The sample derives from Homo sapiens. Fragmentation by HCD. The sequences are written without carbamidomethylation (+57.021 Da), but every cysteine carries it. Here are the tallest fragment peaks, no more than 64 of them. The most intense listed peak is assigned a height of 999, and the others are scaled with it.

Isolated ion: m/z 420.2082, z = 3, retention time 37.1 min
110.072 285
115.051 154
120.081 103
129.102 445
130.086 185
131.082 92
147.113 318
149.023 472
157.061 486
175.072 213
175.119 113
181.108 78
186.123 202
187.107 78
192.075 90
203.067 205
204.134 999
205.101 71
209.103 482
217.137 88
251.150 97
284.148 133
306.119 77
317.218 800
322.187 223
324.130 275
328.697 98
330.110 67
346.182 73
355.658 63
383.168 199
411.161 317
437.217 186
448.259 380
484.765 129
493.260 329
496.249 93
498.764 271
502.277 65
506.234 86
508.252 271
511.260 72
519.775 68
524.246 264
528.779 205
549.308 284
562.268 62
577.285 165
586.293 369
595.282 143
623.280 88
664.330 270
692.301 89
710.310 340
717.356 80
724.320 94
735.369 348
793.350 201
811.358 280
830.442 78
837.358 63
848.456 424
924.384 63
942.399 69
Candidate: SDAHLADTMIGK
Match confidence: almost certain, 99%
Formula: C52H87N15O19S | Protein: Spindlin-1 (SPIN1, Q9Y657) | Location: 124-135 | Organism: Homo sapiens | Precursor neutral mass: 1257.603 Da
Identified fragments: 110.072: Imm-H; 129.102: y1-18; 130.086: y1-17; 147.113: y1; 175.072: a2; 181.108: int(AH-28); 186.123: y2-18; 187.107: y2-17; 203.067: b2; 204.134: y2; 209.103: int(AH); 251.150: int(HL); 317.218: y3; 322.187: int(AHL); 324.130: int(DAH); 346.182: int(TMI); 355.658: b7^2; 383.168: a4; 411.161: b4; 437.217: int(DAHL); 448.259: y4; 493.260: y9^2; 496.249: a5; 506.234: b5-18; 519.775: y10-18^2; 524.246: b5; 528.779: y10^2; 549.308: y5; 577.285: y11-18^2; 586.293: y11^2; 595.282: b6; 664.330: y6; 692.301: b7-18; 710.310: b7; 717.356: y7-18; 735.369: y7; 793.350: b8-18; 811.358: b8; 830.442: y8-18; 848.456: y8; 924.384: b9-18; 942.399: b9